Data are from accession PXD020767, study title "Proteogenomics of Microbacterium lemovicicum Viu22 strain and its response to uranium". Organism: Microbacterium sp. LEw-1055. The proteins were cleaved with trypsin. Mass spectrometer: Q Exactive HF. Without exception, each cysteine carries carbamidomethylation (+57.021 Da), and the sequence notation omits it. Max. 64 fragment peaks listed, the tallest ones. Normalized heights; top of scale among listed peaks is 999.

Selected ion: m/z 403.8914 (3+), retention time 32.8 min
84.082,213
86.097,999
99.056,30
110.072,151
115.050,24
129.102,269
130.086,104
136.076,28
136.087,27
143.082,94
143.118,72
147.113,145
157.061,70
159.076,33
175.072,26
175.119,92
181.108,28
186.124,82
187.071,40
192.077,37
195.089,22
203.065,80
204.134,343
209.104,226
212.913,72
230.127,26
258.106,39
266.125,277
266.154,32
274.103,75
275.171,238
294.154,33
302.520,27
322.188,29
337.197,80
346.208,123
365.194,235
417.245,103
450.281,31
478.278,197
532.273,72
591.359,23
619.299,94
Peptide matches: {"AHGVLLSDAAAGK": 0.99}
Elemental formula: C52H88N16O17 | Calculated monoisotopic mass: 1208.6513 Da | Intensity explained: 89% | Cleavages seen: 11 of 12 | Order taken from the database: A1-H2
Matched peaks: 86.097 -> imm. L/I | 204.134 -> y2 | 266.125 -> b3 | 129.102 -> y1-H2O | 275.171 -> y3 | 365.194 -> b4 | 209.104 -> b2 | 84.082 -> imm. K-NH3 | 478.278 -> b5 | 110.072 -> imm. H | 147.113 -> y1 | 346.208 -> y4 | 130.086 -> y1-NH3 | 417.245 -> y5 | 143.082 -> internal-AA | 619.299 -> y7 | 186.124 -> y2-H2O | 203.065 -> internal-SD | 337.197 -> a4 | 274.103 -> internal-SDA | 532.273 -> y6 | 187.071 -> internal-DA | 258.106 -> internal-DAA | 294.154 -> internal-HGV | 159.076 -> internal-DA-CO | 450.281 -> a5 | 181.108 -> a2 | 175.072 -> internal-SD-CO | 591.359 -> b6 | 195.089 -> internal-HG